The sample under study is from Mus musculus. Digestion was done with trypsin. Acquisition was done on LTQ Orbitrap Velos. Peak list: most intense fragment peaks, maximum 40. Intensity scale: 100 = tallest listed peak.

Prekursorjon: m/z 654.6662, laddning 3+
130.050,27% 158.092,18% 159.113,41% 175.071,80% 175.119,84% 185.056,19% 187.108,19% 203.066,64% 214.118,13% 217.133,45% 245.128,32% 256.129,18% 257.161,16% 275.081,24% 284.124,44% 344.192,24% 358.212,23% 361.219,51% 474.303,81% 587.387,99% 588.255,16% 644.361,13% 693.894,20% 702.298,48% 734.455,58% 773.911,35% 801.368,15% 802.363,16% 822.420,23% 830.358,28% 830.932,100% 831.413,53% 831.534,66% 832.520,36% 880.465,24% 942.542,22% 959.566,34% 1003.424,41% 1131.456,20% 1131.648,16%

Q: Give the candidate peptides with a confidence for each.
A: {"DSVNC(cam)VRGDQPFLISVR": "high, 99%"}

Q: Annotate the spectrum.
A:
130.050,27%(?) 158.092,18%(y1-NH3) 159.113,41%(SV-CO internal) 175.071,80%(a2) 175.119,84%(y1) 185.056,19%(b2-H2O) 187.108,19%(SV internal) 203.066,64%(b2) 214.118,13%(VN internal) 217.133,45%(PF-CO internal) 245.128,32%(PF internal) 256.129,18%(?) 257.161,16%(y2-NH3) 275.081,24%(NC(cam) internal) 284.124,44%(b3-H2O) 344.192,24%(y3-NH3) 358.212,23%(PFL internal) 361.219,51%(y3) 474.303,81%(y4) 587.387,99%(y5) 588.255,16%(?) 644.361,13%(y11++) 693.894,20%(y12++) 702.298,48%(?) 734.455,58%(y6) 773.911,35%(y13++) 801.368,15%(?) 802.363,16%(?) 822.420,23%(y14-NH3++) 830.358,28%(?) 830.932,100%(y14++) 831.413,53%(?) 831.534,66%(?) 832.520,36%(?) 880.465,24%(y15++) 942.542,22%(y8-NH3) 959.566,34%(y8) 1003.424,41%(b9) 1131.456,20%(?) 1131.648,16%(?)